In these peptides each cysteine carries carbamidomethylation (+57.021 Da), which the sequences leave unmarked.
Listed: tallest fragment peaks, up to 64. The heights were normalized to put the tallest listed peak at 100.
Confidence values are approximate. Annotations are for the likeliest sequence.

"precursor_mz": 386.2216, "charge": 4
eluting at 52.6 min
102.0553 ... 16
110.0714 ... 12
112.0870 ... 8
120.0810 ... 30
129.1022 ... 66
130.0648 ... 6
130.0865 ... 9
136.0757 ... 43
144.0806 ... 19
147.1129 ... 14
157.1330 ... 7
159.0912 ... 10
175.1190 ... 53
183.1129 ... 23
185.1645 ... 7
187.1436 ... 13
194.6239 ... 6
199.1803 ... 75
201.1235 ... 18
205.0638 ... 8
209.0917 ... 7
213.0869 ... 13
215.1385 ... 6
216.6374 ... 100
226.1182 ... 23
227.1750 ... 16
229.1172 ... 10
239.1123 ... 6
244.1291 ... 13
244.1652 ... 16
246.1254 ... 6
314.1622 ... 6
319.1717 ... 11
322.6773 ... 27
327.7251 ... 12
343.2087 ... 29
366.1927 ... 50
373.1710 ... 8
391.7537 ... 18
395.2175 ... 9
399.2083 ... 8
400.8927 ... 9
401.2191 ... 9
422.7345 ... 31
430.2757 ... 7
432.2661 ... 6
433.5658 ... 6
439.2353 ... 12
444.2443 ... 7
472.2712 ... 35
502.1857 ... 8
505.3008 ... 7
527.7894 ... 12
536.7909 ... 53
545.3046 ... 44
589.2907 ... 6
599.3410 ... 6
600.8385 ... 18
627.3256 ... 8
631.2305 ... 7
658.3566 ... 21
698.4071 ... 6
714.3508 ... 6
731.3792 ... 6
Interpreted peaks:
y1 175.1190
y3 432.2661
y3^2+ 216.6374
y5^2+ 322.6773
y6 731.3792
y6^2+ 366.1927
y7^2+ 422.7345
y8^2+ 472.2712
y9^2+ 536.7909
y10^2+ 600.8385
y10^3+ 400.8927
y11^2+ 658.3566
y11^3+ 439.2353
b2 227.1750
b5 599.3410
b6 698.4071
y5-NH3 627.3256
y5-NH3^2+ 314.1622
y6-NH3 714.3508
y9-H2O^2+ 527.7894
a2 199.1803
internal IS-H2O 183.1129
internal IS 201.1235
internal PD 213.0869
internal ID 229.1172
internal DK 244.1291
internal DKE 373.1710
imm. E 102.0553
imm. R-NH3 112.0870
Candidates, best first:
1. LIDKEVISPDTRR	0.99
Monoisotopic mass: 1540.8573 Da
Bonds covered: 9 of 12
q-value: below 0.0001
Protein: NADH-cytochrome b5 reductase 3 (Cyb5r3, Q9DCN2)
Precursor neutral mass: 1540.857 Da
Stretches of unproven order: P9-D10, T11-R12

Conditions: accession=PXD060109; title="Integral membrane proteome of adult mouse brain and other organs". Organism(s): Mus musculus. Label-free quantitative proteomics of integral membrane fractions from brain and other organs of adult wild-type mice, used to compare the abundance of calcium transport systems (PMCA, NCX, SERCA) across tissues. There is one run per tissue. The sample: genotype: wild type; material: kidney; extract: integral membrane fraction (carbonate-extracted); time: adult. Proteins were digested with trypsin.